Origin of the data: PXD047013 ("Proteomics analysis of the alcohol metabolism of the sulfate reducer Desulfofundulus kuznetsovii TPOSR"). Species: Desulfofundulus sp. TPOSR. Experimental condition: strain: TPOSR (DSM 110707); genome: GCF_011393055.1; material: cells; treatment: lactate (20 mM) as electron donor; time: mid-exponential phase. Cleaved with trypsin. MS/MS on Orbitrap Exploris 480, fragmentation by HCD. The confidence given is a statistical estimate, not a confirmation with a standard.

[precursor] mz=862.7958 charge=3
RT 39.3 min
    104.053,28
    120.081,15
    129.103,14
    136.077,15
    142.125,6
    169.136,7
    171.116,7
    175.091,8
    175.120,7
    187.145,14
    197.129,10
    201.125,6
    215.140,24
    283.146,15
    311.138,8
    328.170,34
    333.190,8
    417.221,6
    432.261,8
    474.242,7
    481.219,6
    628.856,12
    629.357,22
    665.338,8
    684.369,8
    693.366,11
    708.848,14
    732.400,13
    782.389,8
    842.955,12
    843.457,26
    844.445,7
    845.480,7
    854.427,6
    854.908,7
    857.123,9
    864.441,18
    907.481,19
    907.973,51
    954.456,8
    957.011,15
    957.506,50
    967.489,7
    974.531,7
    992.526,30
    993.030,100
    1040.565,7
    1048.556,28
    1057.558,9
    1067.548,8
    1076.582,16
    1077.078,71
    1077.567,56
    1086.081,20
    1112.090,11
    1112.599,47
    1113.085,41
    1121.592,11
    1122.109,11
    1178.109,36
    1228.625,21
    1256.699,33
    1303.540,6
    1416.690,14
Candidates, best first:
1. LTM[+15.9949]AGLAVEGLEEPGKEISNVVTGR: 90%
Modified residues: oxidation on M3 | Monoisotopic mass: 2585.3371 Da | Explained intensity: 42% | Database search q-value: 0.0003 | Precursor neutral mass: 2585.366 Da | Order taken from the database: L1-T2, G5-L6, G10-E12, P14-K16, S19-V21
Matched peaks: 175.12 -> y1 +R; 333.19 -> y3 +TG; 432.26 -> y4 +V; 732.40 -> y7 +SNV; 845.48 -> y8 +I; 974.53 -> y9 +E; 1256.70 -> y12 +PGK; 628.86 -> y12^2; 693.37 -> y13^2 +E; 842.96 -> y16^2 +GLE; 907.48 -> y17^2 +E; 957.01 -> y18^2 +V; 992.53 -> y19^2 +A; 1077.57 -> y21^2 +GL; 1113.09 -> y22^2 +A; 215.14 -> b2 +LT; 1178.11 -> b23^2; 957.51 -> y9-NH3; 684.37 -> y13-H2O^2; 1040.57 -> y20-NH3^2; 1228.63 -> y24-NH3^2; 197.13 -> b2-H2O; 187.15 -> a2; 857.12 -> parent-NH3^3; 201.13 -> internal-IS; 104.05 -> imm(M)